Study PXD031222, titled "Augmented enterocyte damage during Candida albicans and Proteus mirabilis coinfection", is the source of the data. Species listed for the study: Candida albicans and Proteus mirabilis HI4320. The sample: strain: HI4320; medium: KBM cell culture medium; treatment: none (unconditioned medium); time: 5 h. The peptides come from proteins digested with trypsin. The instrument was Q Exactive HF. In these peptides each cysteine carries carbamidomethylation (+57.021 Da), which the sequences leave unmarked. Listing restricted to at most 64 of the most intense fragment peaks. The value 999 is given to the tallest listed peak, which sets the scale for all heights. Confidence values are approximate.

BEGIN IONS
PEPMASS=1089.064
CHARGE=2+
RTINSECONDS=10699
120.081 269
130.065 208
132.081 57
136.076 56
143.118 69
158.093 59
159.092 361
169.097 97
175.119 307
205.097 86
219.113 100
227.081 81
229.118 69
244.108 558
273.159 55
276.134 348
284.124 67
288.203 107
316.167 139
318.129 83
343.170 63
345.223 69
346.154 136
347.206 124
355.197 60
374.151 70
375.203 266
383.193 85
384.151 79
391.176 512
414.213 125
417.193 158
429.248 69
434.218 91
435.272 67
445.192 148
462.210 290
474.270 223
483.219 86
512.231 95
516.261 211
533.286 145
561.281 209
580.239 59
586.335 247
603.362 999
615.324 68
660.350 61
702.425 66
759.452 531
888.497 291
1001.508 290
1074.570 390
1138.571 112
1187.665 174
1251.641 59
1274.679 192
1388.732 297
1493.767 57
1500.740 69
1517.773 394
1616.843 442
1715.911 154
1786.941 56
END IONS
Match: WGFAVVENSLWEGVPAFLR (confidence 99%)
Chemical formula: C105H149N25O26
Explained intensity: 74%
Bonds covered: 16 of 18
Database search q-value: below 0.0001
From protein: Phosphoenolpyruvate carboxylase (ppc, B4F183)
Position in protein: 203-221
Organism: Proteus mirabilis
Residues whose order the peaks leave open: W1-G2, P15-A16
Peak identities:
- y_5, 603.362
- b_2, 244.108
- y_7, 759.452
- b_3, 391.176
- y_14, 1616.843
- y_13, 1517.773
- y_9, 1074.570
- imm. W, 159.092
- int. GFA, 276.134
- y_1, 175.119
- y_12, 1388.732
- y_8, 888.497
- b_4, 462.210
- imm. F, 120.081
- int. GFAV, 375.203
- y_5-NH3, 586.335
- b_5, 561.281
- y_11, 1274.679
- y_10, 1187.665
- y_15, 1715.911
- a_5, 533.286
- int. PAF, 316.167
- y_2, 288.203
- int. FA, 219.113
- int. PA, 169.097
- a_4, 434.218
- int. GF, 205.097
- int. EGVP, 383.193
- y_13-NH3, 1500.740
- int. PAFL, 429.248
- int. VE, 229.118
- y_3, 435.272
- y_6, 702.425
- b_6, 660.350
- y_1-NH3, 158.093
- y_16, 1786.941
Apparently also in the isolation window: TTDVTGTIELPEGVEM[Oxidation]VMPGDNVNMIVELIHPIAMDEGLR (4+, m/z 1088.78): b_3 318.129, y_3 345.223, y_4 474.270, y_9 1001.508, y_10 1138.571